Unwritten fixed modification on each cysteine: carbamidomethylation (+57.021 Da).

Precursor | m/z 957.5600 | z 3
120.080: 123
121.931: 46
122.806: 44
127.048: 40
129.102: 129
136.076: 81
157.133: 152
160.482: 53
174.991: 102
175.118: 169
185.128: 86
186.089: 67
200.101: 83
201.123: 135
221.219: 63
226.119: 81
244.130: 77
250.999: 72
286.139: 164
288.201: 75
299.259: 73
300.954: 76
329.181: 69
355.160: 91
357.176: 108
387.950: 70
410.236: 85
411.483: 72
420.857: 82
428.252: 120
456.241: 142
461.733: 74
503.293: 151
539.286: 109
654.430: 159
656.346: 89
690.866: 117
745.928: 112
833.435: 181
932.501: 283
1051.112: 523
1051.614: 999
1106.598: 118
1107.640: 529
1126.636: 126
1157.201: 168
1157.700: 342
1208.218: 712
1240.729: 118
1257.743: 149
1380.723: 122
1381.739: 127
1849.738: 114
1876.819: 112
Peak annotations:
  175.118 y1 +R
  288.201 y2 +L
  654.430 y6
  1126.636 y10
  1051.112 y19^2
  1107.640 y20^2 +L
  1157.201 y21^2 +V
  185.128 b2 +AL
  357.176 b4 +GD
  456.241 b5 +V
  539.286 b6-H2O
  157.133 a2
  329.181 a4
  428.252 a5
  286.139 int. LGD
  120.080 imm(F)
  1051.614 y19^2 isotope
  1157.700 y21^2 isotope
Peptide candidates:
- ALGDVTVLGSLLLQHLLHFSTPGLVLR at M+1	90%
PTMs: none
Theoretical neutral mass: 2868.6589 Da
Matched intensity: 50%
Species: Homo sapiens
Order not fixed by the main ion series: A1-L2, G3-D4, G9-L17, H18-T21, P22-V25

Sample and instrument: Sample origin: Homo sapiens. Recorded for this sample: run type: fraction series; strain: HEK293; material: cells; dose: 1 mg peptide; fraction: 06. Digest: trypsin. Precursors were fragmented using HCD.